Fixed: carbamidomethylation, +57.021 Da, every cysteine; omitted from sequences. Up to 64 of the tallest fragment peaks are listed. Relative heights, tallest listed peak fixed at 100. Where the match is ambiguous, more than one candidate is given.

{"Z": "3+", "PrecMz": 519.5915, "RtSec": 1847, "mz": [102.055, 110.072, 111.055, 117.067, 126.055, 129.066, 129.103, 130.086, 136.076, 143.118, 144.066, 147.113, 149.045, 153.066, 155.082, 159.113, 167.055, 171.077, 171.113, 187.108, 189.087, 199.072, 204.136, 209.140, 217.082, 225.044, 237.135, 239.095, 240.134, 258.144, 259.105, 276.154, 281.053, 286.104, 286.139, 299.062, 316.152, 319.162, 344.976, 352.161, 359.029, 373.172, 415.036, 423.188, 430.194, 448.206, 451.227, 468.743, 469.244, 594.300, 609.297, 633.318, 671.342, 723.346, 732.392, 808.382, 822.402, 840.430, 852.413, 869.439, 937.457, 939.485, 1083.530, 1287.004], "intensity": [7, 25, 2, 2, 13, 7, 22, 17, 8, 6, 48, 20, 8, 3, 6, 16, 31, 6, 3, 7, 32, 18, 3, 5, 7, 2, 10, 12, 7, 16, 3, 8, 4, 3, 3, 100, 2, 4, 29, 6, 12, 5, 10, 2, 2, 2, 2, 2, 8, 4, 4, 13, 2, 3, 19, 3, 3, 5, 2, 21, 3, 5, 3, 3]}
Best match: DTSGIDVHVSGNVEK
Confidence: 99%
Elemental formula: C64H105N19O26
Precursor mass error: +3.1 ppm
Intensity explained: 37%
Cleavages seen: 7 of 14
Peak identities:
| m/z | ion |
|---|---|
| 102.055 | immonium E |
| 110.072 | immonium H |
| 129.103 | y1-H2O |
| 130.086 | y1-NH3 |
| 147.113 | y1 |
| 189.087 | a2 |
| 199.072 | b2-H2O |
| 217.082 | b2 |
| 258.144 | y2-H2O |
| 259.105 | SGN internal |
| 276.154 | y2 |
| 286.104 | b3-H2O |
| 286.139 | GID internal |
| 352.161 | DVH internal |
| 373.172 | SGID internal |
| 451.227 | DVHV internal |
| 633.318 | y6 |
| 732.392 | y7 |
| 852.413 | y8-NH3 |
| 869.439 | y8 |
| 1083.530 | y10 |

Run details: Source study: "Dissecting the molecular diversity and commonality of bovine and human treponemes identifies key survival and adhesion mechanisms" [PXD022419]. Sample conditions: organism: Treponema pedis; material: cell pellet. Proteins were digested with trypsin. The experiment used Q Exactive as its mass spectrometer.